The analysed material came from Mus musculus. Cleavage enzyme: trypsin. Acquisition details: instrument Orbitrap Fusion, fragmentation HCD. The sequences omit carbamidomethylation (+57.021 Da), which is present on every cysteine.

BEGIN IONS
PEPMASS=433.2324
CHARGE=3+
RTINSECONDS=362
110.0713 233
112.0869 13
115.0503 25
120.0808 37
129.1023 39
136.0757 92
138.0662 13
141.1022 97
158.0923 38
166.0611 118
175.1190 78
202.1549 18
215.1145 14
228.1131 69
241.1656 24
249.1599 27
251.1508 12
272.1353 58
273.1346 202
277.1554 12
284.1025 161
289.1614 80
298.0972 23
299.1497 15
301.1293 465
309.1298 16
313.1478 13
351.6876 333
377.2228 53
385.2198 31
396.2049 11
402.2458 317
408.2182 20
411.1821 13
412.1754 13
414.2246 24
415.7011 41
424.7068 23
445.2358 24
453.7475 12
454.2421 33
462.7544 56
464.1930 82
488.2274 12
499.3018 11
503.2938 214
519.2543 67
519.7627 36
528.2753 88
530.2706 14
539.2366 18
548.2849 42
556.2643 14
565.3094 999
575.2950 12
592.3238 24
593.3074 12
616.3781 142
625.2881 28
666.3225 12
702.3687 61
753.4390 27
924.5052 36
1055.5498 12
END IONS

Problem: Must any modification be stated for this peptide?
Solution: Yep: a diglycine remnant of ubiquitin on K1.

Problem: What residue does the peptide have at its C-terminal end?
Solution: R, arginine.

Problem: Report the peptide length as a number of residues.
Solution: 10 residues long.

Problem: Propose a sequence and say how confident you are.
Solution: K[GG]MGNHLTNLR (0.95) / K[GG]MGNHLTLNR (0.05)
These differ by one swap of neighbours.

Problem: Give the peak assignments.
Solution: y1 (175.1190) | y3 (402.2458) | y4 (503.2938) | y5 (616.3781) | y6 (753.4390) | y6++ (377.2228) | y8 (924.5052) | y8++ (462.7544) | y9 (1055.5498) | y9++ (528.2753) | y1-NH3 (158.0923) | y3-NH3 (385.2198) | y8-H2O++ (453.7475) | y8-NH3++ (454.2421) | y9-NH3++ (519.7627) | int GNH (309.1298) | immonium H (110.0713) | immonium R-NH3 (112.0869)